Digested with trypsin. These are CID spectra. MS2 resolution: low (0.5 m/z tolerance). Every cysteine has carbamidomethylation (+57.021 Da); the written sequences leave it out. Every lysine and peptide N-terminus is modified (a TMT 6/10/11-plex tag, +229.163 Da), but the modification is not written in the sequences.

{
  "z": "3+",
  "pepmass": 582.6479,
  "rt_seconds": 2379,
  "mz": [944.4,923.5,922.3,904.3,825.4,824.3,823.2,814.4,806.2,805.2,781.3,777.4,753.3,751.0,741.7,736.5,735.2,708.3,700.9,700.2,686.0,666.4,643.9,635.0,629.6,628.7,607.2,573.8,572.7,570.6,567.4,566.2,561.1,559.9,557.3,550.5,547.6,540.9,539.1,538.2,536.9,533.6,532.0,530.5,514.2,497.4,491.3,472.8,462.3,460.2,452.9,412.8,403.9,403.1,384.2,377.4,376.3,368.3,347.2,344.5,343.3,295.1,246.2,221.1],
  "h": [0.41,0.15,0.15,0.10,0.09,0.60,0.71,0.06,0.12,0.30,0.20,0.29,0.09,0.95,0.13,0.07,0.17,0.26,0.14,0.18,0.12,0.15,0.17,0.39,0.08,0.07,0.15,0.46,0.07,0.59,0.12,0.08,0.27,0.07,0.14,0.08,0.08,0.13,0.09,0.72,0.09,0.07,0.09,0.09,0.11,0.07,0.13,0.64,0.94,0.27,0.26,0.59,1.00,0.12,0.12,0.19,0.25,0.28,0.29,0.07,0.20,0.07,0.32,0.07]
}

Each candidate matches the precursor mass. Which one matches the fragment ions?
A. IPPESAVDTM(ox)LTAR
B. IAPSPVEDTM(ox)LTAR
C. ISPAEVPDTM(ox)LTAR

Chosen: A (IPPESAVDTM(ox)LTAR). Matched b and y fragment ions: 15 for A, 9 for B and 8 for C.

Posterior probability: 99%
Marked peaks:
y2	246.2
b1	343.3
y3	347.2
y4	460.2
y9 2+	497.4
y10 2+	540.9
b9 2+	570.6
y5	607.2
b10-H2O 2+	635.0
b10 2+	643.9
b4	666.4
b11 2+	700.2
y6	708.3
b12 2+	751.0
b5	753.3
b13-H2O 2+	777.4
y7	823.2
y8	922.3
b7	923.5